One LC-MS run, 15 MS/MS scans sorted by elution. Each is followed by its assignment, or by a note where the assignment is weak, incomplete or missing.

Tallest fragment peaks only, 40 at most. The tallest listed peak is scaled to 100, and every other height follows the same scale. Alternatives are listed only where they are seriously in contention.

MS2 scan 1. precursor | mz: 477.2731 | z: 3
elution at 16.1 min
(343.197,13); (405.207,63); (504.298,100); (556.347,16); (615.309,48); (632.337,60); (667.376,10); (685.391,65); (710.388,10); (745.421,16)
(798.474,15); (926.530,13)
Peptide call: K[+57.0215]KEIELQVTER (doubtful); or KK[+57.0215]EIELQVTER (doubtful); or [+57.0215]-KKEIELQVTER (doubtful); or KKE[+57.0215]IELQVTER (doubtful)
The peaks do not settle the modification site.
Explained peaks, taking the likeliest candidate:
mz,ion
343.20,b5^2+
405.21,y3
504.30,b8-H2O^2+
556.35,b4
615.31,y5-NH3
632.34,y5
667.38,b5-H2O
685.39,b5
745.42,y6
798.47,b6
926.53,b7

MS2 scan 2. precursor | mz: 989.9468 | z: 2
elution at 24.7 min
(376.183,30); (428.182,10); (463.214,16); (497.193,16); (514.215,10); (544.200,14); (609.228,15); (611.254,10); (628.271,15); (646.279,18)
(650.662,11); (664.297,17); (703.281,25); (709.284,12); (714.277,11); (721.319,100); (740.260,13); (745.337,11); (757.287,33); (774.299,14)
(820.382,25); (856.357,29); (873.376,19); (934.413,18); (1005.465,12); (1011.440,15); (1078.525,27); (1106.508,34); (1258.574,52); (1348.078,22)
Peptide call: MVGENNEVTANVGGGSSS[+27.9949]NK (doubtful); or MVGENNEVTANVGGGSS[+27.9949]SNK (doubtful)
The peaks do not settle the modification site.
Explained peaks, taking the likeliest candidate:
mz,ion
376.18,y3
463.21,y4
646.28,y7-H2O
664.30,y7
721.32,y8
757.29,b7-NH3
774.30,b7
820.38,y9
856.36,b8-NH3
873.38,b8
934.41,y10
1005.47,y11
1106.51,y12
1258.57,b12

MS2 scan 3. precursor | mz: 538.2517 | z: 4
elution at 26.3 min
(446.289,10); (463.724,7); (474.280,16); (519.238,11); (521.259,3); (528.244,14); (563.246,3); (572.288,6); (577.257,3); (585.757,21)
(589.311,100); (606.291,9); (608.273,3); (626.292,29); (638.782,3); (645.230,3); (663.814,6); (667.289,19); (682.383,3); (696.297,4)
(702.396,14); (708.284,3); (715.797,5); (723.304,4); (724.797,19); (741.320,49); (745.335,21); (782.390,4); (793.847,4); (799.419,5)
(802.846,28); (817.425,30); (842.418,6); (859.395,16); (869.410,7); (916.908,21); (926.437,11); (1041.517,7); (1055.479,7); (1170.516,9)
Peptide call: RIGFDLDYDEK[+57.0215]DSSYNR (leaning)
Explained peaks:
mz,ion
446.29,a4
463.72,y7^2+
474.28,b4
519.24,y8-H2O^2+
528.24,y8^2+
572.29,b5-NH3
585.76,y9^2+
589.31,b5
626.29,y5
667.29,y10^2+
702.40,b6
715.80,y11-H2O^2+
723.30,y6-H2O
724.80,y11^2+
741.32,y6
799.42,b7-H2O
817.43,b7
926.44,y7
1055.48,y8
1170.52,y9

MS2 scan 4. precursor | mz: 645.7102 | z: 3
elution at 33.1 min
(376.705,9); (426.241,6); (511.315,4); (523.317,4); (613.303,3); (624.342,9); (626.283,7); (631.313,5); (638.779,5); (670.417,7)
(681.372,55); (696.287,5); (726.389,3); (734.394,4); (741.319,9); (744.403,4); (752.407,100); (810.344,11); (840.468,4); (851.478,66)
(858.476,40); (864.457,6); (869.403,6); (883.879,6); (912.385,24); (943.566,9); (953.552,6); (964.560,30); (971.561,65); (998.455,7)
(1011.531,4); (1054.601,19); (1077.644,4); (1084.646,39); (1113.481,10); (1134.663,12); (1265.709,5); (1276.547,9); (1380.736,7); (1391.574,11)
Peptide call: KVITLDMGLLVAGTK[+57.0215]YR (leaning)
Explained peaks:
mz,ion
376.71,y6^2+
426.24,y7^2+
624.34,y4
670.42,b6
681.37,y5
734.39,y6-H2O
752.41,y6
840.47,b8-H2O
851.48,y7
858.48,b8
943.57,a9
953.55,b9-H2O
964.56,y8
971.56,b9
1077.64,y9
1084.65,b10
1134.66,y10
1265.71,y11
1380.74,y12

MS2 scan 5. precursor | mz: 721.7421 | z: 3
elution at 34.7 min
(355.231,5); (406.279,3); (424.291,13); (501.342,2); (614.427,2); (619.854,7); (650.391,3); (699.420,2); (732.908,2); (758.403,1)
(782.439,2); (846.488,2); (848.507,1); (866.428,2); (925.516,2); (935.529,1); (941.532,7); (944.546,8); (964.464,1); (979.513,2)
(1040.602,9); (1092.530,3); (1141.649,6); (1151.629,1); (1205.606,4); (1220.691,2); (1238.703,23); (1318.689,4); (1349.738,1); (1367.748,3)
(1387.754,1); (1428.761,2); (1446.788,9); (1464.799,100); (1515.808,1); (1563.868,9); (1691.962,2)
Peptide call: FQPVKVPEPTVD[-18.0106]ETIQILK (tentative); or FQPVKVPEPTVDE[-18.0106]TIQILK (doubtful); or FQPVKVPEPTVDET[-18.0106]IQILK (doubtful)
The peaks do not settle the modification site.
Explained peaks, taking the likeliest candidate:
mz,ion
424.29,PVKV internal
501.34,y4
614.43,y5
619.85,y11^2+
650.39,PVKVPE internal
699.42,b6
732.91,y13^2+
782.44,y14^2+
846.49,y15^2+
925.52,b8
941.53,y8
944.55,y17^2+
1040.60,y9
1141.65,y10
1220.69,y11-H2O
1238.70,y11
1349.74,y12-H2O
1367.75,y12
1446.79,y13-H2O
1464.80,y13
1563.87,y14
1691.96,y15

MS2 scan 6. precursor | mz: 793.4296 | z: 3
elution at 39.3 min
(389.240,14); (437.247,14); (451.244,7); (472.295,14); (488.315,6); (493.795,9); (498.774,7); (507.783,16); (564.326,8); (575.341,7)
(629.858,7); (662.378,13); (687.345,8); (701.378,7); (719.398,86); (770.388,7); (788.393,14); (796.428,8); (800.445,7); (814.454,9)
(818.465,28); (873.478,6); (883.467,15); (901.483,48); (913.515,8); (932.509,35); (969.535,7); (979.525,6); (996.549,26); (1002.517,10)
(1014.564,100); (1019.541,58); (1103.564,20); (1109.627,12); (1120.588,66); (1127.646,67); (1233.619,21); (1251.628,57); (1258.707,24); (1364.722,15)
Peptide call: TVD[-18.0106]FKNTLLIMTSNVGSSVIEK (tentative); or T[-18.0106]VDFKNTLLIMTSNVGSSVIEK (doubtful); or TVDFKNT[-18.0106]LLIMTSNVGSSVIEK (doubtful)
The peaks do not settle the modification site.
Explained peaks, taking the likeliest candidate:
mz,ion
389.24,y3
451.24,b8^2+
488.32,y4
498.77,b9-H2O^2+
507.78,b9^2+
564.33,b10^2+
575.34,y5
629.86,b11^2+
662.38,y6
687.35,b6
701.38,y7-H2O
719.40,y7
770.39,b7-H2O
788.39,b7
800.45,y8-H2O
818.47,y8
883.47,b8-H2O
901.48,b8
932.51,y9
996.55,b9-H2O
1002.52,y10-NH3
1014.56,b9
1019.54,y10
1103.56,y11-NH3
1109.63,b10-H2O
1120.59,y11
1127.65,b10
1233.62,y12-H2O
1251.63,y12
1258.71,b11
1364.72,y13

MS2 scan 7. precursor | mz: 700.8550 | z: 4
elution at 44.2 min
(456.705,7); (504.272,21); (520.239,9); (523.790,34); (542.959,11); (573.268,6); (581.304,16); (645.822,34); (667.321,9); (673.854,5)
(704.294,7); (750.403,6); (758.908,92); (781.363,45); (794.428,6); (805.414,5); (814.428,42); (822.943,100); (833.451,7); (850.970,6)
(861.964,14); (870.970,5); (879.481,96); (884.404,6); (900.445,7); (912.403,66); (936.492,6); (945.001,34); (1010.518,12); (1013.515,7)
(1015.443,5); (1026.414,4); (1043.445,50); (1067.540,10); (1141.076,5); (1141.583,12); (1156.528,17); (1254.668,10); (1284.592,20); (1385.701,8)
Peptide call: AHPDVFNMMLQILEDGRLTDSK[+57.0215]GR (doubtful); or AHPDVFNMMLQILEDGRLTD[+57.0215]SKGR (doubtful)
The peaks do not settle the modification site.
Explained peaks, taking the likeliest candidate:
mz,ion
456.71,b8^2+
523.79,y9^2+
573.27,PDVFN internal
581.30,y10^2+
645.82,y11^2+
667.32,b6
750.40,y13-NH3^2+
758.91,y13^2+
781.36,b7
814.43,y14-NH3^2+
822.94,y14^2+
833.45,y7
870.97,y15-NH3^2+
879.48,y15^2+
884.40,a8
912.40,b8
936.49,y16-NH3^2+
945.00,y16^2+
1010.52,y17^2+
1026.41,b9-NH3
1043.45,b9
1067.54,y18^2+
1141.08,y19^2+
1141.58,y19^2+ isotope
1156.53,b10
1284.59,b11
1385.70,y12-H2O

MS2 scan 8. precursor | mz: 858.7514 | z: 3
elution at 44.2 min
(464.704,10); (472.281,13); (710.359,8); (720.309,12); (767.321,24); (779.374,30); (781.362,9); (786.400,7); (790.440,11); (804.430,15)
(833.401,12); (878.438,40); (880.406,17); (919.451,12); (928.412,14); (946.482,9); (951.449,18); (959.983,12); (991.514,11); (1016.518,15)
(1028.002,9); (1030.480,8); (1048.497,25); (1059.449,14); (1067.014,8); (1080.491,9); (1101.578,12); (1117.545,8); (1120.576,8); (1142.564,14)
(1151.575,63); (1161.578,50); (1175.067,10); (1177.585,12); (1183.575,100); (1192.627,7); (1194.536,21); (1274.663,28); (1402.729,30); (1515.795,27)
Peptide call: AHPDVFNM[+15.9949]MLQILEDGRLTDS[+27.9949]K (tentative); or AHPDVFNM[+15.9949]MLQILEDGRLT[+27.9949]DSK (doubtful)
The peaks do not settle the modification site.
Explained peaks, taking the likeliest candidate:
mz,ion
464.70,b8^2+
720.31,PDVFNM[+15.9949] internal
781.36,b7
786.40,y7-H2O
804.43,y7
919.45,y8
928.41,b8
1028.00,y17^2+
1030.48,y9-H2O
1048.50,y9
1059.45,b9
1151.58,y20-CH4SO^2+
1161.58,y10
1175.07,y20-NH3^2+
1183.58,y20^2+
1274.66,y11
1402.73,y12
1515.80,y13

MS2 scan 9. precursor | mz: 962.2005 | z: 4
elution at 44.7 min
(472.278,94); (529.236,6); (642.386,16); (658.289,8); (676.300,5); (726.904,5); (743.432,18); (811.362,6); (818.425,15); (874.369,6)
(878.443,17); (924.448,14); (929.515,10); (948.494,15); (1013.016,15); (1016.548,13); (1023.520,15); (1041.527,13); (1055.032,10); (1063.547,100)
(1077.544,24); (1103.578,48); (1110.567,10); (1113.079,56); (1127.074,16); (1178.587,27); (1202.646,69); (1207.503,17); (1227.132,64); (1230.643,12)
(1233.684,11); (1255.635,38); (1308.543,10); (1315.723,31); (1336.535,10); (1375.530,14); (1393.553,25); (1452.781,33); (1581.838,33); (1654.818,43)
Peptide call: EMSKAESET[+27.9949]GEEGPMVTESDIQHIVSSWTGIPVEK (tentative); or EMSKAES[+27.9949]ETGEEGPMVTESDIQHIVSSWTGIPVEK (doubtful)
The peaks do not settle the modification site.
Explained peaks, taking the likeliest candidate:
mz,ion
472.28,y4
642.39,y6
658.29,b6-H2O
676.30,b6
726.90,y13^2+
743.43,y7
818.43,y22^3+
874.37,b8-H2O
929.52,y8
948.49,y17^2+
1013.02,y18^2+
1016.55,y9
1055.03,y19-NH3^2+
1063.55,y19^2+
1103.58,y10
1113.08,y20^2+
1178.59,y21^2+
1202.65,y11
1227.13,y22^2+
1255.64,y23^2+
1315.72,y12
1336.54,b12
1375.53,b13-H2O
1393.55,b13
1452.78,y13

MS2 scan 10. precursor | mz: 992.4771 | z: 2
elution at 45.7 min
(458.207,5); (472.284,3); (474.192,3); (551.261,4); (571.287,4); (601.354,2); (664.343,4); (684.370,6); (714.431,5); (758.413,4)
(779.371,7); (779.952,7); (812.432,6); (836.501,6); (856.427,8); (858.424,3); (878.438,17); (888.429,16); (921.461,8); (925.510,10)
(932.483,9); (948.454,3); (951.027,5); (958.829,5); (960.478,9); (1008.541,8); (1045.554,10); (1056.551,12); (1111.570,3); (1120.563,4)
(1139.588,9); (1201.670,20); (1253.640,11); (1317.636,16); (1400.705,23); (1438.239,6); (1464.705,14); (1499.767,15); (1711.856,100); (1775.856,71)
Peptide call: AHPDVFNM[+15.9949]MLQILED[-18.0106]GR (tentative); or AHPDVFNM[+15.9949]MLQILE[-18.0106]DGR (doubtful)
The peaks do not settle the modification site.
Explained peaks, taking the likeliest candidate:
mz,ion
458.21,y4
571.29,y5
684.37,y6
812.43,y7
856.43,y15-CH4SO^2+
888.43,y15^2+
925.51,y8
948.45,y16-NH3^2+
960.48,precursor-CH4SO^2+
1056.55,y9
1139.59,y10-CH4SO
1253.64,y11-CH4SO
1317.64,y11
1400.71,y12-CH4SO
1464.71,y12
1499.77,y13-CH4SO
1711.86,y15-CH4SO
1775.86,y15

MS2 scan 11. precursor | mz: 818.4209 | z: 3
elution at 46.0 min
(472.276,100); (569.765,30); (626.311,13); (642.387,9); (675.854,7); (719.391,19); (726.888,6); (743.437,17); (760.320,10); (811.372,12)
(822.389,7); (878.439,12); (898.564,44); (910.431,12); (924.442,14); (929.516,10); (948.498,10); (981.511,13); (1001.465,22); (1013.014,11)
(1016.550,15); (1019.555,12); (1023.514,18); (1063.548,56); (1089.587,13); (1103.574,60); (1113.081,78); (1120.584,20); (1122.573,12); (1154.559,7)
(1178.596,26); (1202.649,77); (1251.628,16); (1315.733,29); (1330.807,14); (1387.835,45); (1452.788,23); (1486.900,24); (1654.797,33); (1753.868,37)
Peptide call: PMVTESDIQHIVSSWTGIPVEK (confident)
Explained peaks:
mz,ion
472.28,y4
569.77,b10^2+
626.31,b11^2+
642.39,y6
726.89,y13^2+
743.44,y7
760.32,b7
929.52,y8
948.50,y17^2+
1001.47,b9
1013.01,y18^2+
1016.55,y9
1063.55,y19^2+
1103.57,y10
1113.08,y20^2+
1178.60,y21^2+
1202.65,y11
1251.63,b11
1315.73,y12
1452.79,y13

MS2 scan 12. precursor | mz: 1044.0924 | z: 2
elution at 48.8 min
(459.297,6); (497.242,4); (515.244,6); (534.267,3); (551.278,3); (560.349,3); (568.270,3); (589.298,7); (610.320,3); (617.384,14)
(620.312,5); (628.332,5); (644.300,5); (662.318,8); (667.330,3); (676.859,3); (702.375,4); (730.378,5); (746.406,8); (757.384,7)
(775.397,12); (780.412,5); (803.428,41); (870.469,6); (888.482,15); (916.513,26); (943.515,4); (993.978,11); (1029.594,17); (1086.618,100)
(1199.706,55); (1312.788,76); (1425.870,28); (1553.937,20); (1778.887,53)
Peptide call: FVGTEQILLGLIGEGTGIAAK (confident)
Explained peaks:
mz,ion
459.30,y5
560.35,y6
644.30,b6-H2O
662.32,b6
746.41,y8
757.38,b7-H2O
775.40,b7
803.43,y9
870.47,b8-H2O
888.48,b8
916.51,y10
1029.59,y11
1086.62,y12
1199.71,y13
1312.79,y14
1425.87,y15
1553.94,y16

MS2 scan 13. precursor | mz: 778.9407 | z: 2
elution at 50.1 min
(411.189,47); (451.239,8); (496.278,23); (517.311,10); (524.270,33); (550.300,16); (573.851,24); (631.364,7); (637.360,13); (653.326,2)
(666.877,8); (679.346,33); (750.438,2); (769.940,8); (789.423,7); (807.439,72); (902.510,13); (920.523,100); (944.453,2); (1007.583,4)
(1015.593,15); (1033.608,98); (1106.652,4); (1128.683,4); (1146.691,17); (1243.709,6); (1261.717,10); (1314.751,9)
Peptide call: unassigned

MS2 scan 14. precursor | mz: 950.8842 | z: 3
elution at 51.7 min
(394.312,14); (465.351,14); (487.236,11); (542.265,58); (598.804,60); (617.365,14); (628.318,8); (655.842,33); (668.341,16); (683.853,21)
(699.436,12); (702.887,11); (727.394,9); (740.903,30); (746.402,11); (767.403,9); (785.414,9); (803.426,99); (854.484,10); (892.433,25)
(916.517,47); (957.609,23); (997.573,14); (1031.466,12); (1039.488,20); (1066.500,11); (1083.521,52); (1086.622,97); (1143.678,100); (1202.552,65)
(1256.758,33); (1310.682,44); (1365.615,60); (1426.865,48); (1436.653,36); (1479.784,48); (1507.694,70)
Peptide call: LGHNFVGTEQILLGLIGEGTGIAAKVLK picked at isotope +2 (fairly confident)
Explained peaks:
mz,ion
542.27,b10^2+
598.80,b11^2+
702.89,b13-H2O^2+
957.61,y10
1066.50,b10-NH3
1083.52,b10
1143.68,y12
1256.76,y13
1426.87,y15
1479.78,b14

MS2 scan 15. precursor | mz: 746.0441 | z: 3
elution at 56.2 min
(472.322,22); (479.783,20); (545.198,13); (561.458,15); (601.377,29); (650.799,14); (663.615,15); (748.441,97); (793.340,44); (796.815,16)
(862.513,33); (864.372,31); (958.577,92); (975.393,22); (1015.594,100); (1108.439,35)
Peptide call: AGLSPDDLAEDLGPLFEAIIR and an aluminium ion in place of three protons (+23.958 Da), position not fixed by the fragments (tentative)
Explained peaks:
mz,ion
472.32,y4
479.78,y8^2+
601.38,y5
748.44,y6
793.34,b8
864.37,b9
958.58,y8
975.39,b10-H2O
1015.59,y9
1108.44,b11

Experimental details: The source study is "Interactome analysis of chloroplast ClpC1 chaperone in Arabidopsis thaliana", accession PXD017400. Derived from Arabidopsis thaliana. In vivo substrate trapping of the chloroplast chaperone CLPC1 in Arabidopsis thaliana. Rosette leaf extracts from plants expressing STREPII-tagged CLPC1 wild type or a Walker B trap mutant were affinity purified and analysed by gel-slice LC-MS/MS to find enriched interactors. Sample conditions: material: rosette leaf, StrepTactin affinity eluate. The digest was prepared with trypsin. The spectra were recorded on Q Exactive.